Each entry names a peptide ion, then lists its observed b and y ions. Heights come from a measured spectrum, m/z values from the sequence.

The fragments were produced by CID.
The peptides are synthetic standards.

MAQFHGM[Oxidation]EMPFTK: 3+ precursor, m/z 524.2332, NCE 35
198.118 / 1 [y3++]
203.085 / 50 [b2]
246.644 / 3 [y4++]
248.160 / 6 [y2]
308.139 / 4 [b5++]
312.165 / 1 [y5++]
331.143 / 19 [b3]
395.229 / 2 [y3]
410.167 / 9 [b7++]
450.204 / 7 [y7++]
474.689 / 24 [b8++]
478.714 / 21 [y8++]
492.282 / 77 [y4]
540.209 / 12 [b9++]
547.244 / 46 [y9++]
588.735 / 11 [b10++]
615.271 / 11 [b5]
620.778 / 209 [y10++]
623.322 / 20 [y5]
662.270 / 24 [b11++]
672.292 / 13 [b6]
684.807 / 503 [y11++]
712.793 / 10 [b12++]
720.326 / 999 [y12++]
752.365 / 16 [y6]
819.328 / 4 [b7]
899.400 / 2 [y7]
948.370 / 9 [b8]
956.422 / 15 [y8]
1079.411 / 3 [b9]
1093.480 / 1 [y9]
1240.549 / 1 [y10]

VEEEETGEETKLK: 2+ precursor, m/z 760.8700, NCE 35
229.118 / 91 [b2]
260.197 / 75 [y2]
358.161 / 99 [b3]
388.292 / 142 [y3]
402.727 / 3 [y7++]
453.251 / 71 [y8++]
487.203 / 86 [b4]
489.340 / 233 [y4]
517.772 / 64 [y9++]
582.293 / 164 [y10++]
616.246 / 70 [b5]
618.382 / 243 [y5]
631.275 / 3 [b11++]
646.814 / 967 [y11++]
687.817 / 15 [b12++]
711.336 / 439 [y12++]
717.294 / 56 [b6]
747.425 / 98 [y6]
774.315 / 23 [b7]
804.446 / 805 [y7]
903.358 / 78 [b8]
905.494 / 999 [y8]
1032.400 / 90 [b9]
1034.536 / 558 [y9]
1133.448 / 61 [b10]
1163.579 / 372 [y10]
1261.543 / 74 [b11]
1292.622 / 397 [y11]
1374.627 / 230 [b12]
1421.664 / 20 [y12]

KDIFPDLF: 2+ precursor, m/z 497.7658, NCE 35
166.086 / 270 [y1]
244.129 / 61 [b2]
279.170 / 63 [y2]
301.171 / 1 [b5++]
357.213 / 138 [b3]
358.684 / 27 [b6++]
394.197 / 16 [y3]
415.226 / 118 [b7++]
491.250 / 349 [y4]
504.282 / 325 [b4]
601.334 / 27 [b5]
638.318 / 136 [y5]
716.361 / 168 [b6]
751.403 / 4 [y6]
829.445 / 999 [b7]
866.429 / 2 [y7]

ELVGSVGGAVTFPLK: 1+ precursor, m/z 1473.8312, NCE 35
486.256 / 55 [b5]
504.318 / 250 [y4]
585.324 / 32 [b6]
605.366 / 667 [y5]
642.346 / 41 [b7]
699.367 / 23 [b8]
704.434 / 447 [y6]
770.404 / 173 [b9]
775.471 / 200 [y7]
832.493 / 300 [y8]
869.473 / 197 [b10]
889.514 / 999 [y9]
970.520 / 165 [b11]
988.583 / 243 [y10]
1075.615 / 162 [y11]
1117.589 / 262 [b12]
1132.636 / 605 [y12]
1214.642 / 30 [b13]
1231.704 / 359 [y13]
1327.726 / 59 [b14]
1344.789 / 418 [y14]

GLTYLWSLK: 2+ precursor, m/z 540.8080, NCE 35
171.113 / 131 [b2]
260.197 / 66 [y2]
272.160 / 213 [b3]
347.229 / 512 [y3]
405.231 / 2 [y6++]
435.224 / 111 [b4]
455.755 / 861 [y7++]
512.297 / 19 [y8++]
533.308 / 726 [y4]
548.308 / 98 [b5]
646.392 / 401 [y5]
734.387 / 414 [b6]
809.456 / 530 [y6]
821.419 / 79 [b7]
910.503 / 999 [y7]
934.503 / 133 [b8]

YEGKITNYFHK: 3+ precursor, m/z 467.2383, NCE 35
142.589 / 1 [y2++]
147.113 / 13 [y1]
216.124 / 2 [y3++]
239.618 / 1 [b4++]
284.172 / 7 [y2]
293.113 / 176 [b2]
296.160 / 1 [b5++]
297.655 / 9 [y4++]
346.684 / 10 [b6++]
350.135 / 3 [b3]
354.677 / 7 [y5++]
403.706 / 5 [b7++]
405.201 / 12 [y6++]
431.240 / 30 [y3]
461.743 / 63 [y7++]
478.230 / 5 [b4]
485.237 / 7 [b8++]
525.790 / 7 [y8++]
554.301 / 999 [y9++]
558.772 / 2 [b9++]
591.314 / 6 [b5]
594.303 / 30 [y4]
618.822 / 131 [y10++]
627.301 / 54 [b10++]
692.361 / 9 [b6]
708.346 / 25 [y5]
806.404 / 9 [b7]
809.394 / 18 [y6]
922.478 / 19 [y7]
969.468 / 2 [b8]
1050.573 / 1 [y8]
1107.595 / 1 [y9]
1116.536 / 4 [b9]

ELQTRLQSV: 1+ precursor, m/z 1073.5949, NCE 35
333.177 / 9 [y3]
371.193 / 23 [b3]
446.261 / 8 [y4]
472.240 / 13 [b4]
602.362 / 43 [y5]
628.341 / 288 [b5]
703.410 / 88 [y6]
741.425 / 83 [b6]
831.468 / 39 [y7]
869.484 / 136 [b7]
944.552 / 999 [y8]
956.516 / 415 [b8]

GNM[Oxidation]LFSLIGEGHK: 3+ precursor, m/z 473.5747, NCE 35
147.113 / 14 [y1]
171.100 / 8 [y3++]
172.072 / 102 [b2]
264.132 / 48 [y5++]
284.172 / 7 [y2]
319.107 / 130 [b3]
320.674 / 85 [y6++]
341.193 / 30 [y3]
377.216 / 52 [y7++]
420.732 / 229 [y8++]
432.191 / 48 [b4]
470.236 / 1 [y4]
494.267 / 785 [y9++]
527.257 / 266 [y5]
550.809 / 999 [y10++]
579.260 / 602 [b5]
624.326 / 973 [y11++]
640.341 / 86 [y6]
666.292 / 28 [b6]
753.425 / 19 [y7]
779.376 / 61 [b7]
840.457 / 14 [y8]
987.526 / 8 [y9]

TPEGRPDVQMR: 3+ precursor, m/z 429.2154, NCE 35
175.119 / 10 [y1]
199.108 / 85 [b2]
217.613 / 1 [y3++]
267.147 / 4 [y4++]
271.140 / 9 [b5++]
306.159 / 13 [y2]
319.666 / 1 [b6++]
328.150 / 30 [b3]
373.187 / 27 [y6++]
377.180 / 41 [b7++]
385.172 / 6 [b4]
434.218 / 14 [y3]
451.237 / 5 [y7++]
479.748 / 332 [y8++]
490.743 / 9 [b9++]
533.286 / 50 [y4]
541.273 / 5 [b5]
544.269 / 999 [y9++]
556.264 / 25 [b10++]
592.796 / 508 [y10++]
648.313 / 2 [y5]
745.366 / 8 [y6]
852.421 / 1 [b8]
980.480 / 1 [b9]